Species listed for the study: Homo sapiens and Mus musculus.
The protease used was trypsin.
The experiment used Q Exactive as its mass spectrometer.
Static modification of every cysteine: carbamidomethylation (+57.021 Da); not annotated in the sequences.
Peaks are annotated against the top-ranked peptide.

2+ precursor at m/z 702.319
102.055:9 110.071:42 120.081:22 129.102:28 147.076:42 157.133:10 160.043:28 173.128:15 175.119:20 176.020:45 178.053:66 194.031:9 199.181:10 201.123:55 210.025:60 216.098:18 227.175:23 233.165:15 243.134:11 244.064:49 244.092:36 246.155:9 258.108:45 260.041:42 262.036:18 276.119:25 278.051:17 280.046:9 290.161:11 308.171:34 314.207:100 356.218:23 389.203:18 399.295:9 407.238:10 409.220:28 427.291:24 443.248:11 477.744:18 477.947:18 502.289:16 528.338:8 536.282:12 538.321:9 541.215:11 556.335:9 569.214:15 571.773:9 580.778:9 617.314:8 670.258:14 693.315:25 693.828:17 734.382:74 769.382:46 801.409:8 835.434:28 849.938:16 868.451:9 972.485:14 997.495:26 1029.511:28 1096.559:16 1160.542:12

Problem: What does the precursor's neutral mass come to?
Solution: Neutral mass: 1402.623 Da; formula: (m/z − 1.00728) × 2.

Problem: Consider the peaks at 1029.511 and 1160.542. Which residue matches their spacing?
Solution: Delta = 131.031; match: methionine (M) (residue mass 131.040).

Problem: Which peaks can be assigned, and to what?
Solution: y1 +R (175.12) | y2 +A (246.16) | y3 +Y (409.22) | y6 +PLD (734.38) | y7 +T (835.43) | y8 +H (972.49) | y9 +G (1029.51) | y10 +M (1160.54) | y10^2 (580.78) | b2 +NE (244.09) | b5 +MGH (569.21) | b6 +T (670.26) | y8-H2O^2 (477.74) | y10-H2O^2 (571.77) | a2 (216.10) | a5 (541.22) | parent-H2O^2 (693.32) | immonium E (102.06) | immonium H (110.07)

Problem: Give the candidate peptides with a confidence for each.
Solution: NEMGHTPLDYAR - very strong

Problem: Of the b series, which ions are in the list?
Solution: b2, b5 and b6.

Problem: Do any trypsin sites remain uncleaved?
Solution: There are none.

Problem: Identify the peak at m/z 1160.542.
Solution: At m/z 1160.542 the ion is y10, which denotes the last 10 residues (MGHTPLDYAR), charge 1+.